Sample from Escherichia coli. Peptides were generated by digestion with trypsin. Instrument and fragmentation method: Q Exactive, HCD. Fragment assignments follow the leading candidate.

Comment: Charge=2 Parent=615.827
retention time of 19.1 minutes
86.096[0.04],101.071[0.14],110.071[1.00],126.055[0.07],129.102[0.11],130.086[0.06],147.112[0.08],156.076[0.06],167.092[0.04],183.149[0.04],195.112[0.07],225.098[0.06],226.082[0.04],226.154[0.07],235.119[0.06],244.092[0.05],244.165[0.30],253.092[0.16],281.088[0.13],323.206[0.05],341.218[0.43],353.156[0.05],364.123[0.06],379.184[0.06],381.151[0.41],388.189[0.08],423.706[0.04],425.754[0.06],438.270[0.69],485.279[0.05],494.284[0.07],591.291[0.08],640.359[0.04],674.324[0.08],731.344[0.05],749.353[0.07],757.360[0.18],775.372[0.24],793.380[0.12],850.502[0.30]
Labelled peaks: 147.112 (y1 +K); 244.165 (y2 +P); 341.218 (y3 +P); 438.270 (y4 +P); 640.359 (y6 +TT); 850.502 (y8 +PL); 425.754 (y8++); 494.284 (y9++ +H); 244.092 (b2 +(cam)-AD); 381.151 (b3 +H); 591.291 (b5 +PL); 793.380 (b7 +TT); 129.102 (y1-H2O); 130.086 (y1-NH3); 226.154 (y2-H2O); 323.206 (y3-H2O); 485.279 (y9-H2O++); 226.082 (b2-H2O); 674.324 (b6-H2O); 775.372 (b7-H2O); 388.189 (b7-H2O++); 101.071 (a1); 353.156 (a3); 195.112 (int PP); 225.098 (int DH-CO); 235.119 (int HP); 253.092 (int DH); 86.096 (L/I immonium); 110.071 (H immonium)
Leading candidate: (cam)-ADHPLTTPPPK (prob. 60%); or AD(cam)HPLTTPPPK (prob. 5%)
Same sequence; the site is what is uncertain.
Measured neutral mass: 1229.639 Da